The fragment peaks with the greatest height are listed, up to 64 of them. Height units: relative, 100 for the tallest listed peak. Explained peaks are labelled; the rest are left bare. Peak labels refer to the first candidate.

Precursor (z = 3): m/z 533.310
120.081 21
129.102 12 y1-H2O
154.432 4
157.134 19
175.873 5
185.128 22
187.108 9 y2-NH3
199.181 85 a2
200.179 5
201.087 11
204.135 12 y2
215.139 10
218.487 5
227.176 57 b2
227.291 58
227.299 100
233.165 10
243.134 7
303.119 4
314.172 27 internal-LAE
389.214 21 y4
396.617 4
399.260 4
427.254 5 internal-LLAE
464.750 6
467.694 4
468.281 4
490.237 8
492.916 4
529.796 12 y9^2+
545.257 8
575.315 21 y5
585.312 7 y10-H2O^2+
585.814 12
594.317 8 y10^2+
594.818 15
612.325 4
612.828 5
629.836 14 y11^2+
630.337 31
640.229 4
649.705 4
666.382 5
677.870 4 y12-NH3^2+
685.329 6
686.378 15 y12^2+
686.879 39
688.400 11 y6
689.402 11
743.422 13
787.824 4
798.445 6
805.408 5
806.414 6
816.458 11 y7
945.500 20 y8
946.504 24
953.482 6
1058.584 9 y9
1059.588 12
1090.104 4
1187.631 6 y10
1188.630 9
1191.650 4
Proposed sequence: ILLAELEQLK[Carboxymethyl]GQGK (moderate)

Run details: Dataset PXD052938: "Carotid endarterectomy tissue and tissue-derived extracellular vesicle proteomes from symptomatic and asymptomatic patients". The sample was sourced from Homo sapiens. Proteolytic enzyme: trypsin. Tandem mass spectra were obtained on Orbitrap Exploris 480 by means of HCD fragmentation.